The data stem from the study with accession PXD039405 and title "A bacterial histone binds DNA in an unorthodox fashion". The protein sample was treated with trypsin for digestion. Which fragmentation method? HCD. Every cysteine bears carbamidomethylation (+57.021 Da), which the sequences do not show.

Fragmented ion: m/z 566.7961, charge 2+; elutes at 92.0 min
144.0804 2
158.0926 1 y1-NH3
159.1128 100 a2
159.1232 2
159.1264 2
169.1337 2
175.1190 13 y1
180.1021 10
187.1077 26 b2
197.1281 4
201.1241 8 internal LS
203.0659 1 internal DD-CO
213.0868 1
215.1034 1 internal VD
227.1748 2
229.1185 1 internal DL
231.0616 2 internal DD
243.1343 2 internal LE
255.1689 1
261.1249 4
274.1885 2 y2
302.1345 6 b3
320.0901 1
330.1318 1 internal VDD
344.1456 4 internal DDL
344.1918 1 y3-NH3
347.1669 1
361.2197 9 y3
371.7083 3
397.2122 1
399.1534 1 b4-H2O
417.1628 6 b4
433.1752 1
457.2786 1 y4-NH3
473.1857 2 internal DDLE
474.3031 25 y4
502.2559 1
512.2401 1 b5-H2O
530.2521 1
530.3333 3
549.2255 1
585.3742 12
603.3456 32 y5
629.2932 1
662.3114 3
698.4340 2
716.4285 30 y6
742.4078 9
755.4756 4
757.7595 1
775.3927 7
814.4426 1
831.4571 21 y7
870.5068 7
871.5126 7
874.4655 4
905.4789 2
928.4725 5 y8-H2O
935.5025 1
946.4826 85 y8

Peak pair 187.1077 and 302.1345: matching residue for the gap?
The gap comes to 115.0268. The residue that fits is aspartate (D), residue mass 115.0269.

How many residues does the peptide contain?
The peptide has 10 residues.

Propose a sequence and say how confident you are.
* SVDDLELSVR (prob. 99%)
Probable co-eluting peptide: IM[Oxidation]DGLPVTIR [z=2] - b2 261.1249, b4 433.1752, y5 585.3742, y7 755.4756, y8 870.5068